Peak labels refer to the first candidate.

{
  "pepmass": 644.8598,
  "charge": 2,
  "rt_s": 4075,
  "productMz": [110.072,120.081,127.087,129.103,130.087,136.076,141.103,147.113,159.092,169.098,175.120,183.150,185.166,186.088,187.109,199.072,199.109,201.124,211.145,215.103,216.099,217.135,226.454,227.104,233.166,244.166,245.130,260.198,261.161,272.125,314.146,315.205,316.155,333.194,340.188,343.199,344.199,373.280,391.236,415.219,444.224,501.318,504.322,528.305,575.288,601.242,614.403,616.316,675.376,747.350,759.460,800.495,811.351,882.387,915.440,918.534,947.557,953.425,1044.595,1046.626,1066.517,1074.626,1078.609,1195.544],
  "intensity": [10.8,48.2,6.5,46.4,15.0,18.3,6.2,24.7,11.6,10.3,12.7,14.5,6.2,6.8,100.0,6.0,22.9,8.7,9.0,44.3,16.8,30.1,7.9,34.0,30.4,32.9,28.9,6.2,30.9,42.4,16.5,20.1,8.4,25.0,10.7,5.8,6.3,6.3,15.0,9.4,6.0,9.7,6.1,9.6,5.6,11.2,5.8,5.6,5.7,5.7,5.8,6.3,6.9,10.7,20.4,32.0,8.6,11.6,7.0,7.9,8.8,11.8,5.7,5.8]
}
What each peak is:
y1 +K: 147.113
y2 +P: 244.166
y3 +F: 391.236
y4 +L: 504.322
y8: 918.534
y10 +GV: 1074.626
b2 +DV: 215.103
b3 +G: 272.125
y1-H2O: 129.103
y1-NH3: 130.087
a2: 187.109
internal VN[Deamidated]SI: 415.219
immonium F: 120.081
Top hit: DVGVN[Deamidated]SIVLFPK
P(correct): 95%
Theoretical neutral mass: 1287.7075 Da; Precursor mass error: -1.9 ppm; Matched intensity: 41%; Bonds covered: 7 of 11; Stretches of unproven order: D1-V2, N5-V8

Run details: Digested with trypsin. Ion dissociation was performed by HCD.